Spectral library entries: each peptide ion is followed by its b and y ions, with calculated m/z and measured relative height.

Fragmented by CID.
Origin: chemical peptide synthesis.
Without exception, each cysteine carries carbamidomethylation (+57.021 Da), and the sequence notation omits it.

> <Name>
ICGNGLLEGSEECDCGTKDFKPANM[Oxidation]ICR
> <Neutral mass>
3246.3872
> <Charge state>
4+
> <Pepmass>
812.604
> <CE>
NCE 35
peak_mz | Height | Annotation
274.12 | 4 | b2
439.20 | 5 | y7(2+)
445.19 | 2 | b4
503.25 | 2 | y8(2+)
571.93 | 9 | y14(3+)
576.79 | 10 | y9(2+)
615.29 | 2 | b6
634.30 | 1 | y10(2+)
663.62 | 3 | y16(3+)
698.35 | 2 | y11(2+)
706.63 | 3 | y17(3+)
709.31 | 2 | y5
728.38 | 2 | b7
748.87 | 1 | y12(2+)
749.65 | 5 | y18(3+)
777.38 | 3 | y13(2+)
778.66 | 8 | y19(3+)
780.35 | 14 | y6
797.67 | 25 | y20(3+)
823.36 | 1 | b22(3+)
840.68 | 18 | y21(3+)
857.42 | 13 | b8
877.40 | 12 | y7
878.37 | 39 | y22(3+)
914.44 | 3 | b9
916.07 | 8 | y23(3+)
935.08 | 28 | y24(3+)
973.09 | 13 | y25(3+)
992.10 | 100 | y26(3+)
994.93 | 3 | y16(2+)
1005.50 | 1 | y8
1025.10 | 2 | b27(3+)
1045.44 | 22 | y27(3+)
1048.42 | 10 | b19(2+)
1059.45 | 3 | y17(2+)
1121.96 | 2 | b20(2+)
1123.97 | 2 | y18(2+)
1130.51 | 1 | b11
1167.48 | 2 | y19(2+)
1186.00 | 2 | b21(2+)
1196.00 | 3 | y20(2+)
1260.52 | 2 | y21(2+)
1317.06 | 3 | y22(2+)

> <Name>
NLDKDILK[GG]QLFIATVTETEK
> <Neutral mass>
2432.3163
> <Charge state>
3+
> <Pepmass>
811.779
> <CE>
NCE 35
peak_mz | Height | Annotation
276.16 | 4 | y2
343.16 | 4 | b3
353.68 | 3 | y6(2+)
377.20 | 8 | y3
439.73 | 3 | y8(2+)
471.26 | 6 | b4
496.27 | 2 | y9(2+)
506.25 | 21 | y4
527.80 | 5 | b8(2+)
569.80 | 4 | y10(2+)
586.28 | 15 | b5
591.83 | 11 | b9(2+)
607.29 | 47 | y5
626.35 | 6 | y11(2+)
648.37 | 55 | b10(2+)
690.37 | 9 | y12(2+)
699.37 | 63 | b6
706.36 | 37 | y6
721.90 | 49 | b11(2+)
778.45 | 67 | b12(2+)
812.45 | 2 | b7
813.96 | 1 | b13(2+)
864.49 | 31 | b14(2+)
867.99 | 10 | y14(2+)
878.45 | 100 | y8
914.02 | 27 | b15(2+)
924.53 | 6 | y15(2+)
964.55 | 42 | b16(2+)
982.04 | 5 | y16(2+)
991.53 | 84 | y9
1029.07 | 19 | b17(2+)
1046.09 | 9 | y17(2+)
1054.59 | 15 | b8
1079.59 | 10 | b18(2+)
1103.60 | 12 | y18(2+)
1138.60 | 96 | y10
1144.11 | 13 | b19(2+)
1182.65 | 5 | b9
1251.68 | 17 | y11
1295.73 | 3 | b10
1379.74 | 7 | y12
1442.80 | 2 | b11

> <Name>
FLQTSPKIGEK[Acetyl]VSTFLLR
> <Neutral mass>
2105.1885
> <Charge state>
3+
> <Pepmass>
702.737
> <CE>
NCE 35
peak_mz | Height | Annotation
261.16 | 7 | b2
288.20 | 8 | y2
389.22 | 11 | b3
401.29 | 8 | y3
418.26 | 2 | y7(2+)
490.27 | 7 | b4
503.31 | 8 | y8(2+)
548.36 | 15 | y4
567.83 | 2 | y9(2+)
577.30 | 21 | b5
596.34 | 4 | y10(2+)
636.35 | 40 | b11(2+)
649.40 | 16 | y5
652.88 | 3 | y11(2+)
674.35 | 6 | b6
685.89 | 71 | b12(2+)
716.93 | 1 | y12(2+)
729.40 | 13 | b13(2+)
736.44 | 77 | y6
765.46 | 100 | y13(2+)
779.93 | 6 | b14(2+)
802.45 | 2 | b7
808.97 | 30 | y14(2+)
835.50 | 32 | y7
853.46 | 8 | b15(2+)
859.50 | 75 | y15(2+)
910.00 | 18 | b16(2+)
915.53 | 15 | b8
923.53 | 58 | y16(2+)
966.55 | 27 | b17(2+)
972.55 | 3 | b9
980.07 | 3 | y17(2+)
1005.61 | 3 | y8
1101.59 | 3 | b10
1271.70 | 3 | b11

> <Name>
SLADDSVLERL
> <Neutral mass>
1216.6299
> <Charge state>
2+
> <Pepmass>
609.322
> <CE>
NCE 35
peak_mz | Height | Annotation
201.12 | 9 | b2
272.16 | 3 | b3
288.20 | 10 | y2
315.20 | 3 | y5(2+)
387.19 | 5 | b4
417.25 | 14 | y3
502.21 | 9 | b5
509.26 | 12 | y9(2+)
530.33 | 43 | y4
543.77 | 100 | b10(2+)
589.25 | 5 | b6
629.40 | 9 | y5
688.31 | 5 | b7
716.43 | 12 | y6
801.40 | 5 | b8
831.46 | 9 | y7
930.44 | 3 | b9
946.48 | 9 | y8
1017.52 | 31 | y9
1086.54 | 3 | b10

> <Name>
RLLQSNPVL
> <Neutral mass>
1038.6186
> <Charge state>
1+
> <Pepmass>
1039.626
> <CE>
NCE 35
peak_mz | Height | Annotation
328.22 | 6 | y3
383.28 | 9 | b3
442.27 | 6 | y4
511.34 | 19 | b4
529.30 | 7 | y5
598.37 | 29 | b5
657.36 | 1 | y6
712.41 | 100 | b6
770.44 | 6 | y7
809.46 | 14 | b7
883.52 | 5 | y8
908.53 | 81 | b8

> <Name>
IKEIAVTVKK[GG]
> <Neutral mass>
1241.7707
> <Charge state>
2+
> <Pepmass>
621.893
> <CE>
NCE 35
peak_mz | Height | Annotation
242.19 | 18 | b2
261.16 | 23 | y1
278.18 | 2 | b5(2+)
327.71 | 2 | b6(2+)
371.23 | 40 | b3
378.24 | 2 | b7(2+)
389.25 | 34 | y2
427.77 | 1 | b8(2+)
484.31 | 29 | b4
488.32 | 17 | y3
501.30 | 1 | y8(2+)
555.35 | 30 | b5
565.35 | 95 | y9(2+)
589.37 | 100 | y4
654.42 | 47 | b6
688.44 | 56 | y5
755.47 | 6 | b7
759.47 | 82 | y6
854.53 | 27 | b8
872.56 | 45 | y7
982.63 | 21 | b9
1001.60 | 86 | y8
1129.69 | 1 | y9

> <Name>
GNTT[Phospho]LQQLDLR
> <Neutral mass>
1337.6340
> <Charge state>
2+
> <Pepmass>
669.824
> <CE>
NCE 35
peak_mz | Height | Annotation
273.12 | 3 | b3
288.20 | 46 | y2
322.69 | 2 | y5(2+)
386.72 | 2 | y6(2+)
403.23 | 42 | y3
443.26 | 4 | y7(2+)
454.13 | 5 | b4
516.31 | 32 | y4
533.77 | 2 | y8(2+)
567.22 | 13 | b5
584.29 | 19 | y9(2+)
641.31 | 25 | y10(2+)
644.37 | 74 | y5
695.28 | 10 | b6
772.43 | 100 | y6
823.33 | 9 | b7
885.52 | 10 | y7
936.42 | 15 | b8
1051.45 | 17 | b9
1066.53 | 9 | y8
1164.53 | 4 | b10
1167.58 | 1 | y9